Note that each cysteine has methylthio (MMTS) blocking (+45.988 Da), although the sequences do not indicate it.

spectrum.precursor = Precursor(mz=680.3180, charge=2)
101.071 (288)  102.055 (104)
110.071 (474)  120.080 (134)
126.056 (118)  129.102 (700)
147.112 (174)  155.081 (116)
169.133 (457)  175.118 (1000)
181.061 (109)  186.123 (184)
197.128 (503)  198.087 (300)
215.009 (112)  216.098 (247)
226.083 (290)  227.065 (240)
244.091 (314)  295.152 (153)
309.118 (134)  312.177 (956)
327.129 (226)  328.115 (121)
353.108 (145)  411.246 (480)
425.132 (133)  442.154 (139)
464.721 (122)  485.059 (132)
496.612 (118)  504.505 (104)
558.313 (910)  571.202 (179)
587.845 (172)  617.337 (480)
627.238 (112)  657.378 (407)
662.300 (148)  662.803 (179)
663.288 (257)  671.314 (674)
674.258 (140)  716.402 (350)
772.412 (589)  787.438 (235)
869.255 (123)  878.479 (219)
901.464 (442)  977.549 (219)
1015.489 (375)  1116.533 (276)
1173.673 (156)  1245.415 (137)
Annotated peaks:
a(1): 101.071
imm(E): 102.055
imm(H): 110.071
imm(F): 120.080
y(1): 175.118
a(2): 216.098
b(2)-H2O: 226.083
b(2)-NH3: 227.065
b(2): 244.091
y(2)-NH3: 295.152
y(2): 312.177
b(3)-H2O: 327.129
b(3)-NH3: 328.115
y(3): 411.246
b(4)-NH3: 442.154
y(4): 558.313
b(5)-NH3: 571.202
y(5): 657.378
precursor-H2O 2+: 671.314
y(6): 772.412
y(7): 901.464
y(8): 1015.489
y(9): 1116.533
Assignment: QDTNEDVFVHR, 99%
Formula: C57H86N18O21
Matched intensity: 58%
Bond coverage: 9 of 10
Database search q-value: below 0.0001
Protein: Uncharacterized protein LOC103519345 (LOC103519345, A0A1S3DIU9)
Taxon: Diaphorina citri
Measured neutral mass: 1358.621 Da
Stretches of unproven order: Q1-D2

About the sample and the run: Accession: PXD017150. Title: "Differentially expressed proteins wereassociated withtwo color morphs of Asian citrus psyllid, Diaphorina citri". The sample was obtained from Diaphorina citri. Whole psyllids cryoground, TCA/acetone precipitation, urea/TEAB resuspension, DTT reduction, MMTS alkylation, trypsin digestion, MCX SPE cleanup; LC-MS/MS on a Q Exactive. Cleavage enzyme: trypsin. Which instrument? Q Exactive.